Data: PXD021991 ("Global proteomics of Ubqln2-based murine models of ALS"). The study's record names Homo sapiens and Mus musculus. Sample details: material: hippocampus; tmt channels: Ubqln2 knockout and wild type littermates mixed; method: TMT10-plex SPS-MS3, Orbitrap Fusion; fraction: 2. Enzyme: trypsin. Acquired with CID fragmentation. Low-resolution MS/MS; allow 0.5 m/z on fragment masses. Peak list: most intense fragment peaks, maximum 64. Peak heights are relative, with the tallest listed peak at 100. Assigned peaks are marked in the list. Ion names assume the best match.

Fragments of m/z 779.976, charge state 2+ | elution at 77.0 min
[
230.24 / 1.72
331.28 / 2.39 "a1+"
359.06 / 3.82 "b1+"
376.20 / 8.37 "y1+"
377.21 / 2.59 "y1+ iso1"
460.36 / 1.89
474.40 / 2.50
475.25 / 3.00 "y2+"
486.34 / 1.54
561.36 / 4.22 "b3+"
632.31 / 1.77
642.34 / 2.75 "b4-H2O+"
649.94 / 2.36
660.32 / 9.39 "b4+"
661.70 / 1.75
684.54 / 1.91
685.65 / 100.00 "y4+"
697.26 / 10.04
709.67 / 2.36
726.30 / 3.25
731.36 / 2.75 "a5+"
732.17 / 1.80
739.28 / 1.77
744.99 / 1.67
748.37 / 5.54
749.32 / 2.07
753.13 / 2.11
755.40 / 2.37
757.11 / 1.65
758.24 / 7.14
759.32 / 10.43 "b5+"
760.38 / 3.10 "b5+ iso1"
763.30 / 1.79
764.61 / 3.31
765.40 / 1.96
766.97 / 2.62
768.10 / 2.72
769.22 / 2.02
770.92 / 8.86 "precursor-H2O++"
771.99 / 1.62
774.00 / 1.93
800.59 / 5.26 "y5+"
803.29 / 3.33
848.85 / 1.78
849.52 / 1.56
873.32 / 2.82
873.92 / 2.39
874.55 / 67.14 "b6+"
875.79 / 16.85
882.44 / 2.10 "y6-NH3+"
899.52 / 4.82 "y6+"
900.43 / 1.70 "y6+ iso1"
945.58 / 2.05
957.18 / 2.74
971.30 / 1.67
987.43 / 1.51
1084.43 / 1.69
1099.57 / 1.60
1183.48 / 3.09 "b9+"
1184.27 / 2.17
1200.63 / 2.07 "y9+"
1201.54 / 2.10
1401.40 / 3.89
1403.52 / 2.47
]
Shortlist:
1) [TMT6plex]-ETTVVDPLVK[TMT6plex] (99%)
Calculated monoisotopic mass: 1557.9384 Da; Matched intensity: 66%; Bonds covered: 7 of 9; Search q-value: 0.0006; Protein: 1-phosphatidylinositol 4,5-bisphosphate phosphodiesterase delta-4 (Plcd4, Q8K3R3); Organism: Mus musculus; Neutral mass: 1557.937 Da